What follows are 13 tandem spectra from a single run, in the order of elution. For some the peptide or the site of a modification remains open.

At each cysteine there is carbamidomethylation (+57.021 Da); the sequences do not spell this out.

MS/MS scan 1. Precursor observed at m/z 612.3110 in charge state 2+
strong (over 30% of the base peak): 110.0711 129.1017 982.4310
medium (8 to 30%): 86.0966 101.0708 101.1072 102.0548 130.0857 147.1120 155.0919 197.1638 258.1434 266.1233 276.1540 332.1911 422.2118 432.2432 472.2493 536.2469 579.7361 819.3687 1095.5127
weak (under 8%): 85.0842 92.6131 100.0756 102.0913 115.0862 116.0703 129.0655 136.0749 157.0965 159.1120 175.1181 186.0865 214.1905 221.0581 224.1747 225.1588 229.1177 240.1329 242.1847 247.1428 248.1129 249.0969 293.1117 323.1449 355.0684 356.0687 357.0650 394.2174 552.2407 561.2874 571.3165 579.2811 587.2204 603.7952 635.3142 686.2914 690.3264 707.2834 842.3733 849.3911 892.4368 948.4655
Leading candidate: KIYEEEGVEK
Estimated probability: 99%
Precursor mass error: -0.6 ppm
Intensity explained: 51%
Source protein: 5'-nucleotidase, cytosolic IB b (LOC115574610, A0A671Y2P5)
Organism: Sparus aurata
Labelled peaks:
- y1, 147.1120
- y2, 276.1540
- y4, 432.2432
- y5, 561.2874
- y6, 690.3264
- y7, 819.3687
- y8, 982.4310
- y9, 1095.5127
- b2, 242.1847
- b7, 849.3911
- b8, 948.4655
- y1-H2O, 129.1017
- y1-NH3, 130.0857
- y2-H2O, 258.1434
- b2-H2O, 224.1747
- b2-NH3, 225.1588
- a1, 101.1072
- a2, 214.1905
- precursor-NH3++, 603.7952
- L/I immonium, 86.0966
- E immonium, 102.0548
- Y immonium, 136.0749

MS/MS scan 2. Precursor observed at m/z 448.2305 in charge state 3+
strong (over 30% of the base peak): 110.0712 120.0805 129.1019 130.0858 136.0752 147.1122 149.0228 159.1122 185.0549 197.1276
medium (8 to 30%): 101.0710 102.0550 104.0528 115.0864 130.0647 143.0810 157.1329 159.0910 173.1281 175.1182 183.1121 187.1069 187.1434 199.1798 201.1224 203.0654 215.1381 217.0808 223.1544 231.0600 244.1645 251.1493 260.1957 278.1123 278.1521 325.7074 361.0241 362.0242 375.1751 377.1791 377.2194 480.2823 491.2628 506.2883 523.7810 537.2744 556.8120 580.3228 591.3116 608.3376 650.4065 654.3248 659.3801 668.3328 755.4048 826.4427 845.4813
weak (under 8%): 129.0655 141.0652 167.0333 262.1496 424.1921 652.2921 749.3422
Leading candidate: DDTDFVHRIPK
Estimated probability: 99%
Precursor mass error: +1.5 ppm
Intensity explained: 32%
Source protein: ATP-dependent 6-phosphofructokinase (PFKP, A0A671Z0U7)
Organism: Sparus aurata
Labelled peaks:
- y1, 147.1122
- y2, 244.1645
- y5, 650.4065
- y5++, 325.7074
- y8++, 506.2883
- y9++, 556.8120
- b2, 231.0600
- y1-H2O, 129.1019
- y1-NH3, 130.0858
- a2, 203.0654
- H immonium, 110.0712
- F immonium, 120.0805

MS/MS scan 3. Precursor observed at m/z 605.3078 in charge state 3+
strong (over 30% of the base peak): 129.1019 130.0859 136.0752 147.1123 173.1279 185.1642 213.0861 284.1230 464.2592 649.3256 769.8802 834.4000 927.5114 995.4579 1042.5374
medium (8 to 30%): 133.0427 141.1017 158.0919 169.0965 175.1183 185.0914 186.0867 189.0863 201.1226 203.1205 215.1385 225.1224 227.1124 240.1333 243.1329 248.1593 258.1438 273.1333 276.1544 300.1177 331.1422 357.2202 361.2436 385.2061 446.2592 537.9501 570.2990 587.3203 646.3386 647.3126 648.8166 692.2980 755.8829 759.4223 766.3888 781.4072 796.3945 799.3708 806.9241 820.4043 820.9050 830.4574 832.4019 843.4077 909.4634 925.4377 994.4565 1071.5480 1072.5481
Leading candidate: SRIYEFENTRIEEK
Estimated probability: 99%
Precursor mass error: +0.5 ppm
Intensity explained: 32%
Source protein: Envoplakin-like (LOC115575925, A0A671TZM8)
Organism: Sparus aurata
Labelled peaks:
- y1, 147.1123
- y2, 276.1544
- b3, 357.2202
- b5, 649.3256
- b6, 796.3945
- b7, 925.4377
- b10++, 648.8166
- b12++, 769.8802
- b13++, 834.4000
- y1-H2O, 129.1019
- y1-NH3, 130.0859
- y2-H2O, 258.1438
- b2-NH3, 227.1124
- Y immonium, 136.0752

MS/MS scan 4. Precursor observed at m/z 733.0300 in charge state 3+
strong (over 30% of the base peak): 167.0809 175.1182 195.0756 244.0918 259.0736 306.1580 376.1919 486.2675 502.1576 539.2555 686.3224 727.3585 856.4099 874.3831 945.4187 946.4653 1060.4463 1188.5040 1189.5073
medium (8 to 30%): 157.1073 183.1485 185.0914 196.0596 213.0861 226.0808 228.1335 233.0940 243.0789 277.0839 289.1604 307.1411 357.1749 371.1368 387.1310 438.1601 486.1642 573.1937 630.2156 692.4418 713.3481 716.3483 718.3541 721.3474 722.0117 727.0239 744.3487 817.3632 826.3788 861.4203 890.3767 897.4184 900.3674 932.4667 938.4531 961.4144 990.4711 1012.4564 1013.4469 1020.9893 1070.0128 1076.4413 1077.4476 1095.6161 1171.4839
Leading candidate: RTLDEEARVHEQQLGEMR
Estimated probability: 90%
Precursor mass error: -1.1 ppm
Intensity explained: 20%
Source protein: Myosin-9 (MYH9, A0A671YF00)
Organism: Sparus aurata
Labelled peaks:
- y1, 175.1182
- y2, 306.1580
- y7, 861.4203
- y8, 990.4711
- y14++, 856.4099
- y17++, 1020.9893
- b4, 486.2675
- b6, 744.3487
- b16++, 946.4653
- y1-H2O, 157.1073
- precursor-H2O+++, 727.0239

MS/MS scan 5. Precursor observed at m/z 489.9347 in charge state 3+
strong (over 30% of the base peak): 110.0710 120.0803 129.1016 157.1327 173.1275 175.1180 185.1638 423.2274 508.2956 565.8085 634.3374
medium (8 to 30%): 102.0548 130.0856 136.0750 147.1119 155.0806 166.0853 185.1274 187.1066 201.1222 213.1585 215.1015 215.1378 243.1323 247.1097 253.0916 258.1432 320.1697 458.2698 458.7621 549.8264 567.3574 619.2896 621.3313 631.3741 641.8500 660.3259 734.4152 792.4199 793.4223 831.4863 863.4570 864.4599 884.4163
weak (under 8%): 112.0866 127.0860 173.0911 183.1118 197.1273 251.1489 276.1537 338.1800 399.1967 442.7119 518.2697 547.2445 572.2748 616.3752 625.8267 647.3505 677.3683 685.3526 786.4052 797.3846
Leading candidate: SIHDVLTLERER
Estimated probability: 90%
Precursor mass error: -1.3 ppm
Intensity explained: 48%
Source protein: Oxysterol-binding protein (LOC115575913, A0A671TXE6)
Organism: Sparus aurata
Labelled peaks:
- y1, 175.1180
- y7++, 458.7621
- y8++, 508.2956
- y9++, 565.8085
- y10++, 634.3374
- y10+++, 423.2274
- b2, 201.1222
- b3, 338.1800
- y4-NH3, 572.2748
- y5-NH3, 685.3526
- y6-NH3, 786.4052
- y10-NH3++, 625.8267
- b2-H2O, 183.1118
- b3-H2O, 320.1697
- a2, 173.1275
- E immonium, 102.0548
- H immonium, 110.0710
- R-NH3 immonium, 112.0866

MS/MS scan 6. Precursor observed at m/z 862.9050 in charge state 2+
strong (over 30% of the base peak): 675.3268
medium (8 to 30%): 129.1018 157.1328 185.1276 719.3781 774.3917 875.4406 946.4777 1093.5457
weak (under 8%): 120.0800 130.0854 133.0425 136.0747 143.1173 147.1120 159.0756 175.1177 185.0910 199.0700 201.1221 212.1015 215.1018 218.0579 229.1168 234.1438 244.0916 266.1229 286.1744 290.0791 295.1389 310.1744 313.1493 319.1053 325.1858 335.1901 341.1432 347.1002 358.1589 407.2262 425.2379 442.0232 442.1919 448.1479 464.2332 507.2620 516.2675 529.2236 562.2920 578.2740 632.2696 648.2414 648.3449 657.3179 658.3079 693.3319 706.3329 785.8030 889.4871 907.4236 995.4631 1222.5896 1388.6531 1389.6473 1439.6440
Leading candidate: ALTGCEFATVPNETSK
Estimated probability: 90%
Precursor mass error: -7.7 ppm
Intensity explained: 71%
Source protein: Mucin-5AC-like (LOC115574765, A0A671YMJ9)
Organism: Sparus aurata
Labelled peaks:
- y1, 147.1120
- y2, 234.1438
- y3, 335.1901
- y4, 464.2332
- y5, 578.2740
- y6, 675.3268
- y7, 774.3917
- y8, 875.4406
- y9, 946.4777
- y10, 1093.5457
- y11, 1222.5896
- y13, 1439.6440
- b2, 185.1276
- b3, 286.1744
- b6, 632.2696
- y1-H2O, 129.1018
- y1-NH3, 130.0854
- y6-H2O, 657.3179
- b4-H2O, 325.1858
- a2, 157.1328
- int(TG), 159.0756
- int(TV), 201.1221
- int(PN), 212.1015
- int(GC), 218.0579
- int(NE), 244.0916
- int(CE), 290.0791
- int(TGC), 319.1053
- int(PNE), 341.1432
- int(GCE), 347.1002
- int(PNET), 442.1919
- int(TGCE), 448.1479
- int(PNETS), 529.2236
- F immonium, 120.0800
- C(cam) immonium, 133.0425

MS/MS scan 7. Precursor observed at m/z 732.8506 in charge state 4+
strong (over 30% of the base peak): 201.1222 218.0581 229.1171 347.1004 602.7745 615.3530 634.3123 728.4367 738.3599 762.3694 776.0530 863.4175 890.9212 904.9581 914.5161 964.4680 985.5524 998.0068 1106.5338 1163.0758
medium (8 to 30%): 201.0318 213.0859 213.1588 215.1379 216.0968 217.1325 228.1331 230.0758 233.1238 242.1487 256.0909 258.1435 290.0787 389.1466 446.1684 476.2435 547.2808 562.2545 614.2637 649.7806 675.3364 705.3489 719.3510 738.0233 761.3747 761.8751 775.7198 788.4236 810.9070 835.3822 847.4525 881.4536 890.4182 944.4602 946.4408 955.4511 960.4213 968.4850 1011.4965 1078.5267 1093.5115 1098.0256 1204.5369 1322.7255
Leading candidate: SAGCEVIGCSVDSHFSHLAWINTPRK
Estimated probability: 90%
Precursor mass error: -2.5 ppm
Intensity explained: 42%
Source protein: Peroxiredoxin-1 (prdx2, A0A671XQC7)
Organism: Sparus aurata
Labelled peaks:
- y5, 615.3530
- y6, 728.4367
- y7, 914.5161
- y8, 985.5524
- y11, 1322.7255
- y14++, 847.4525
- y15++, 904.9581
- y17++, 998.0068
- y19++, 1106.5338
- y19+++, 738.0233
- y20++, 1163.0758
- y20+++, 775.7198
- b3, 216.0968
- y19-NH3++, 1098.0256
- int(GCE), 347.1004
- int(CEV), 389.1466
- int(GCEV), 446.1684
- y19+++ iso1, 738.3599
- y20+++ iso1, 776.0530

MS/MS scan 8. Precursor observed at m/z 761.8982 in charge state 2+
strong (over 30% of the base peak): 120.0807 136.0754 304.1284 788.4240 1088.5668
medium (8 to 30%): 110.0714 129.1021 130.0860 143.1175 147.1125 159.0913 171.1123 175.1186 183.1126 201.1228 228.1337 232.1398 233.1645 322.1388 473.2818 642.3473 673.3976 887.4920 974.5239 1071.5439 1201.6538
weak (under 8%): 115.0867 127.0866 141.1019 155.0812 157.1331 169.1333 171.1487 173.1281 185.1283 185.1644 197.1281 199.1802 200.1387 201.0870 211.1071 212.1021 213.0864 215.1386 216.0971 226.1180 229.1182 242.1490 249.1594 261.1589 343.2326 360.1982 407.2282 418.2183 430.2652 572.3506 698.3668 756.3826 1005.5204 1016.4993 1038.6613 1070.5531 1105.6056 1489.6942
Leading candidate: SSFINSVDTVLQGR
Estimated probability: 99%
Precursor mass error: +2.1 ppm
Intensity explained: 60%
Source protein: G domain-containing protein (LOC115575980, A0A671WY21)
Organism: Sparus aurata
Labelled peaks:
- y1, 175.1186
- y2, 232.1398
- y3, 360.1982
- y4, 473.2818
- y5, 572.3506
- y6, 673.3976
- y7, 788.4240
- y8, 887.4920
- y9, 974.5239
- y10, 1088.5668
- y11, 1201.6538
- b3, 322.1388
- y10-H2O, 1070.5531
- y10-NH3, 1071.5439
- b3-H2O, 304.1284
- int(TV-CO), 173.1281
- int(TV-H2O), 183.1126
- int(IN-CO), 200.1387
- int(TV), 201.1228
- int(IN), 228.1337
- int(FI-CO), 233.1645
- int(LQ), 242.1490
- int(FI), 261.1589
- F immonium, 120.0807

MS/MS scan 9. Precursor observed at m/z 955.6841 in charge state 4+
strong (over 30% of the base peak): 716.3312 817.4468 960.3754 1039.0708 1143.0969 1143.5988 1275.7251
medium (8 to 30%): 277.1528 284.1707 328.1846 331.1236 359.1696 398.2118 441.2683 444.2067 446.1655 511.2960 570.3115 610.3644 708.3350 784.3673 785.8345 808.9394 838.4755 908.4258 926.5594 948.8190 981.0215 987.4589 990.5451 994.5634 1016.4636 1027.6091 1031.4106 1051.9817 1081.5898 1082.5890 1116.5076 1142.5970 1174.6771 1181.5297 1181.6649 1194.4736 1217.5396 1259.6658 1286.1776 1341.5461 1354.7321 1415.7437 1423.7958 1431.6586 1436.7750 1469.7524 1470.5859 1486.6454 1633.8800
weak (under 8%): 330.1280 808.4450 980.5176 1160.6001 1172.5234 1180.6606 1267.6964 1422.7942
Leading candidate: no confident match

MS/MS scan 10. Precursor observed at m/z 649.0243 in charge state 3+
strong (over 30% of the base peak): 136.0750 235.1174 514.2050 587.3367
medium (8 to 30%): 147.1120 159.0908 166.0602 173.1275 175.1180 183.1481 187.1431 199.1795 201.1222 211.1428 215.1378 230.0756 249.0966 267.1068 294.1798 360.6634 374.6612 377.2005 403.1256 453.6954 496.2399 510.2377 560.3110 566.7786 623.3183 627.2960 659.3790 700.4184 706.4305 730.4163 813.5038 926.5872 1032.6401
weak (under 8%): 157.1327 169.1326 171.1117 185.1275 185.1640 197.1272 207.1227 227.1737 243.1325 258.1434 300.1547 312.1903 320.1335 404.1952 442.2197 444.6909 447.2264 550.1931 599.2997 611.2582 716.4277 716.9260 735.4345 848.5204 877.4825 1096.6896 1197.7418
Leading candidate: unidentified

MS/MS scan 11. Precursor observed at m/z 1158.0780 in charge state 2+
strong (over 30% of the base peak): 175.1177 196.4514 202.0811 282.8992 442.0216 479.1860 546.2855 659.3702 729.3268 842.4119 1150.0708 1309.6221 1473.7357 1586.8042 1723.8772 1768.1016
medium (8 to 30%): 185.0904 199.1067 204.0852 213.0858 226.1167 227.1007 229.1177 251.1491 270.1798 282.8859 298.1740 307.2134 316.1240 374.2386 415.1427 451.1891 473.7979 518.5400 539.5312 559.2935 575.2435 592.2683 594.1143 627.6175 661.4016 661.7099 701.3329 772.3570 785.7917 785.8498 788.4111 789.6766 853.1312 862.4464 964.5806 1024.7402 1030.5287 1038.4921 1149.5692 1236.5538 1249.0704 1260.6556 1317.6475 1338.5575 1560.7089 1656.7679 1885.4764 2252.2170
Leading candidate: SNNYIHIGVDTAELELGDNLK
Estimated probability: 99%
Precursor mass error: -1.1 ppm
Intensity explained: 48%
Labelled peaks:
- y3, 374.2386
- y5, 546.2855
- y6, 659.3702
- y7, 788.4111
- y9, 1030.5287
- y12, 1317.6475
- y14, 1473.7357
- y16, 1723.8772
- y16++, 862.4464
- b2, 202.0811
- b3, 316.1240
- b4, 479.1860
- b5, 592.2683
- b6, 729.3268
- b7, 842.4119
- b15, 1656.7679
- b5-NH3, 575.2435
- a4, 451.1891
- a6, 701.3329
- precursor-NH3++, 1149.5692
- int(IH), 251.1491
- int(IGV), 270.1798
- precursor-NH3++ iso1, 1150.0708

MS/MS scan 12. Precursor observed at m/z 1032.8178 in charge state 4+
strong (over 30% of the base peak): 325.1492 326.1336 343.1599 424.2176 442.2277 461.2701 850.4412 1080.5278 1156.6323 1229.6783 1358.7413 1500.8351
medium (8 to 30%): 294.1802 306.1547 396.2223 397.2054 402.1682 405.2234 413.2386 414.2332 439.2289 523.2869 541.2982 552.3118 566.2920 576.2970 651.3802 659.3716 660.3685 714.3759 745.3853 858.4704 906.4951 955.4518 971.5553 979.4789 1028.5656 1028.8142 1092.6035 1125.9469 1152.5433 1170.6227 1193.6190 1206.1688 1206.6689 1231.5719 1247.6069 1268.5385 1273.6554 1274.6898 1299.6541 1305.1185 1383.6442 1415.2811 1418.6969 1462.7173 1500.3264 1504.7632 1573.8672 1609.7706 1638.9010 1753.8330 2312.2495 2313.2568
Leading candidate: QVDVPTLTGAFGILPAHVPTLQVLRPGVVTVFNDDGSAVK
Estimated probability: 90%
Precursor mass error: +0.0 ppm
Intensity explained: 60%
Labelled peaks:
- y5, 461.2701
- y6, 576.2970
- y11, 1152.5433
- y15, 1504.7632
- y22, 2312.2495
- y22++, 1156.6323
- y23++, 1206.1688
- y24++, 1274.6898
- y26++, 1358.7413
- y27++, 1415.2811
- y29++, 1500.3264
- y30++, 1573.8672
- y33+++, 1125.9469
- y36+++, 1229.6783
- b3, 343.1599
- b4, 442.2277
- b3-H2O, 325.1492
- b3-NH3, 326.1336
- b4-H2O, 424.2176
- a4, 414.2332
- precursor-NH3++++, 1028.5656
- int(PAH), 306.1547
- int(PAHV), 405.2234
- int(PTLT), 413.2386
- int(PTLTGA), 541.2982
- precursor-NH3++++ iso1, 1028.8142
- y23++ iso1, 1206.6689
- y29++ iso1, 1500.8351
- y22 iso1, 2313.2568

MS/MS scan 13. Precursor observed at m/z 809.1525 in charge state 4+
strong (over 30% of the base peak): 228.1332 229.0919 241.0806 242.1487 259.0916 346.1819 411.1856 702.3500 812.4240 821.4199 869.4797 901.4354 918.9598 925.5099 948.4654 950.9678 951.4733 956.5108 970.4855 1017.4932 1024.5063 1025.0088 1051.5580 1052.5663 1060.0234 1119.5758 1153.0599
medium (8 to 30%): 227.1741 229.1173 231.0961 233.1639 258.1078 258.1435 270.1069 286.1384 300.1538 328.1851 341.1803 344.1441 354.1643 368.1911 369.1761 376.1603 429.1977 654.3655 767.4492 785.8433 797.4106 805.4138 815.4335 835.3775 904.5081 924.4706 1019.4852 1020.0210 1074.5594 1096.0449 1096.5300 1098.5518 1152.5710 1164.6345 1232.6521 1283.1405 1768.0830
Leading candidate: EELGIEGTVDAAFVCPNEHIVHIIQDGNR at M+1
Estimated probability: 90%
Intensity explained: 53%
Labelled peaks:
- y3, 346.1819
- y6, 702.3500
- y7, 815.4335
- y9, 1051.5580
- y10, 1164.6345
- y14++, 821.4199
- y15++, 901.4354
- y16++, 950.9678
- y17++, 1024.5063
- y18++, 1060.0234
- y20++, 1153.0599
- b2, 259.0916
- b4, 429.1977
- y14-H2O++, 812.4240
- b2-H2O, 241.0806
- b3-H2O, 354.1643
- b4-H2O, 411.1856
- a2, 231.0961
- int(II), 227.1741
- int(IQ), 242.1487
- int(DAA), 258.1078
- int(GTV), 258.1435
- int(VDA), 286.1384
- int(ELG), 300.1538
- y16++ iso1, 951.4733
- y17++ iso1, 1025.0088
- y9 iso1, 1052.5663

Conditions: Sample: Sparus aurata. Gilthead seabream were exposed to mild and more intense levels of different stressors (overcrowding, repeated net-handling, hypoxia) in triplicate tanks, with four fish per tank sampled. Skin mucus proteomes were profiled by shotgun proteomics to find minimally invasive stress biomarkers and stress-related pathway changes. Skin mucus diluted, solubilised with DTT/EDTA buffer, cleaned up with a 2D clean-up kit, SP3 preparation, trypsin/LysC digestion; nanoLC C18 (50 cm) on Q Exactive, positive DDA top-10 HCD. Sample conditions: material: skin mucus; treatment: hypoxia. Digested with trypsin. Data were collected on Q Exactive.